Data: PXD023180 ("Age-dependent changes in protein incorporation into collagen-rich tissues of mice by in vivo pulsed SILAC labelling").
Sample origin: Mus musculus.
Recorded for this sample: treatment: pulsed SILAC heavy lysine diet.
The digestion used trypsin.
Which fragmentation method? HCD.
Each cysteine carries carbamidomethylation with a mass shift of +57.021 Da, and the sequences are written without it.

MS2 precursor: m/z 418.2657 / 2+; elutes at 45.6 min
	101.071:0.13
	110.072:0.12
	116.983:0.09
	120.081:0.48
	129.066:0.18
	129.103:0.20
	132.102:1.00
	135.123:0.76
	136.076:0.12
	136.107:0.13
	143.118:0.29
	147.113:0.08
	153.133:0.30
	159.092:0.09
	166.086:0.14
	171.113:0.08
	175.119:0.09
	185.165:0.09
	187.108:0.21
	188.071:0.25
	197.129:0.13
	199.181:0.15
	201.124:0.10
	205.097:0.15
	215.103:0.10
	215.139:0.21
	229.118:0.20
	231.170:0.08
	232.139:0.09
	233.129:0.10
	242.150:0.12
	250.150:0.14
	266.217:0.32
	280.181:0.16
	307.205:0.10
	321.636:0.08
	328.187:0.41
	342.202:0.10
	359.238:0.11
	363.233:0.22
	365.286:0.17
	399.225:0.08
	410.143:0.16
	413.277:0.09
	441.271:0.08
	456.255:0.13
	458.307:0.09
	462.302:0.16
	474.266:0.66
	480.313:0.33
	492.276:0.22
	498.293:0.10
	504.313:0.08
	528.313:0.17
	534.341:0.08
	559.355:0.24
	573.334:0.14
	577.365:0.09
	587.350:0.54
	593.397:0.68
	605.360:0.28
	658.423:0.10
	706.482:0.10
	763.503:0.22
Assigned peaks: 153.133 y1; 266.217 y2; 365.286 y3; 593.397 y5; 706.482 y6; 342.202 b3; 135.123 y1-H2O; 136.107 y1-NH3; 215.139 a2
Ranked matches:
* ELVEVLK(+6) (0.50)
* ELVEVIK(+6) (0.50)
Observed mass: 834.517 Da